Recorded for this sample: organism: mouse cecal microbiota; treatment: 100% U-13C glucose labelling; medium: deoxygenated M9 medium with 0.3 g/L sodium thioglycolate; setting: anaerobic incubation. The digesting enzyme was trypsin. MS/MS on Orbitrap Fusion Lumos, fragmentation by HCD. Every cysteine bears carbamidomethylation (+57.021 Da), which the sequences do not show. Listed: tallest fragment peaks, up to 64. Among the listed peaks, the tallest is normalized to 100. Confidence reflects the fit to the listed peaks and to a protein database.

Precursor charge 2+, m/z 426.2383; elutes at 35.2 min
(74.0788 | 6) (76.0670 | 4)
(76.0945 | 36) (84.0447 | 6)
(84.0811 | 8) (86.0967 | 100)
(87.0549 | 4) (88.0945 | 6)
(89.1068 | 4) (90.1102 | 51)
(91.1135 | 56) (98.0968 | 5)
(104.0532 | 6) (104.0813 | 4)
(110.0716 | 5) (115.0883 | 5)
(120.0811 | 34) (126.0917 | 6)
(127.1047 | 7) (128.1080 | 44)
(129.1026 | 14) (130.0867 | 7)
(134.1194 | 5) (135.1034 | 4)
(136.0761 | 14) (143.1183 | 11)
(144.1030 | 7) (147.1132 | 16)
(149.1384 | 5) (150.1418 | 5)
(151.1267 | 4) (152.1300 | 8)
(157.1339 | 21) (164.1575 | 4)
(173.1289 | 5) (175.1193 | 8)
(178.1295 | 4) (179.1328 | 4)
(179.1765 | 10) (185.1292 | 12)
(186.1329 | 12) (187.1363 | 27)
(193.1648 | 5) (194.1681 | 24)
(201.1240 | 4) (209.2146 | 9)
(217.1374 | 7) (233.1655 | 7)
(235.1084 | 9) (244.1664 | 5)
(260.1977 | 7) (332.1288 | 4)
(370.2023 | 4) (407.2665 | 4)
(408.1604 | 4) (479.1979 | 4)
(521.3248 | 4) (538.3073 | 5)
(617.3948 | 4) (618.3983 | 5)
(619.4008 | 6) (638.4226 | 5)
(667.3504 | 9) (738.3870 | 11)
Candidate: LAEMFIK
Reliability: 0.99
Elemental formula: C40H66N8O10S
Calculated monoisotopic mass: 850.4623 Da
Intensity explained: 36%
Cleavages seen: 6 of 6
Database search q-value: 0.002
Neutral mass: 850.462 Da
Order taken from the database: none
Annotation:
| m/z | ion |
|---|---|
| 84.0447 | imm E-H2O |
| 84.0811 | imm K-NH3 |
| 86.0967 | imm L/I |
| 104.0532 | imm M |
| 120.0811 | imm F |
| 129.1026 | y1-H2O |
| 130.0867 | y1-NH3 |
| 147.1132 | y1 |
| 157.1339 | a2 |
| 185.1292 | b2 |
| 260.1977 | y2 |
| 332.1288 | int(AEM) |
| 407.2665 | y3 |
| 408.1604 | int(EMF) |
| 479.1979 | int(AEMF) |
| 538.3073 | y4 |
| 667.3504 | y5 |
| 738.3870 | y6 |